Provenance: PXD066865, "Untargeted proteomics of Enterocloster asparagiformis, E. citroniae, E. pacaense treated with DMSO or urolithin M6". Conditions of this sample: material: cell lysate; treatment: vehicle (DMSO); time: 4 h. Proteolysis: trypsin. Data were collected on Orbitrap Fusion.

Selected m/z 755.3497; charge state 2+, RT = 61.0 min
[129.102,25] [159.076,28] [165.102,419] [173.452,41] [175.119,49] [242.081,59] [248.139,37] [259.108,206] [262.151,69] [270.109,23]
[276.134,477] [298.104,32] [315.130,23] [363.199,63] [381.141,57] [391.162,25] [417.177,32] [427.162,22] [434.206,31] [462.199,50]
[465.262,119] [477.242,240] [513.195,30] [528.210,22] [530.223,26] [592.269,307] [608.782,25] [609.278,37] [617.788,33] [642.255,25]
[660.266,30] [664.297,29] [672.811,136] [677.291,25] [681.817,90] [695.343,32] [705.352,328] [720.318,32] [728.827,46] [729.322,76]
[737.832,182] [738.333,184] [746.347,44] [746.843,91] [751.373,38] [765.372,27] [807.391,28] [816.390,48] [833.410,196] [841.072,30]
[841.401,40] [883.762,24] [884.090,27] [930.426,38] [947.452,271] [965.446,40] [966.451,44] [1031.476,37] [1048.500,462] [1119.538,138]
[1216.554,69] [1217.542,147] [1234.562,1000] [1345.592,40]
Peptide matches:
* FQN(deam)ATNQLDNTSR (99%)
Modified residues: deamidation on N3
Formula: C61H96N20O25
Calculated monoisotopic mass: 1508.6855 Da
Precursor mass error: -0.5 ppm
Intensity explained: 73%
Measured neutral mass: 1508.685 Da
Order not shown by the fragments: none
Peak assignments:
[129.102,25](n/a) [159.076,28](n/a) [165.102,419](n/a) [173.452,41](n/a) [175.119,49](y(1)) [242.081,59](n/a) [248.139,37](a(2)) [259.108,206](b(2)-NH3) [262.151,69](y(2)) [270.109,23](n/a)
[276.134,477](b(2)) [298.104,32](n/a) [315.130,23](internal QN(deam)A) [363.199,63](y(3)) [381.141,57](n/a) [391.162,25](b(3)) [417.177,32](n/a) [427.162,22](n/a) [434.206,31](a(4)) [462.199,50](b(4))
[465.262,119](n/a) [477.242,240](y(4)) [513.195,30](n/a) [528.210,22](n/a) [530.223,26](n/a) [592.269,307](y(5)) [608.782,25](y(11)-H2O 2+) [609.278,37](y(11)-NH3 2+) [617.788,33](y(11) 2+) [642.255,25](n/a)
[660.266,30](b(6)-NH3) [664.297,29](n/a) [672.811,136](y(12)-H2O 2+) [677.291,25](b(6)) [681.817,90](y(12) 2+) [695.343,32](n/a) [705.352,328](y(6)) [720.318,32](n/a) [728.827,46](n/a) [729.322,76](n/a)
[737.832,182](n/a) [738.333,184](n/a) [746.347,44](precursor-H2O 2+) [746.843,91](precursor-NH3 2+) [751.373,38](n/a) [765.372,27](n/a) [807.391,28](n/a) [816.390,48](y(7)-NH3) [833.410,196](y(7)) [841.072,30](n/a)
[841.401,40](n/a) [883.762,24](n/a) [884.090,27](n/a) [930.426,38](y(8)-NH3) [947.452,271](y(8)) [965.446,40](n/a) [966.451,44](n/a) [1031.476,37](y(9)-NH3) [1048.500,462](y(9)) [1119.538,138](y(10))
[1216.554,69](y(11)-H2O) [1217.542,147](y(11)-NH3) [1234.562,1000](y(11)) [1345.592,40](y(12)-NH3)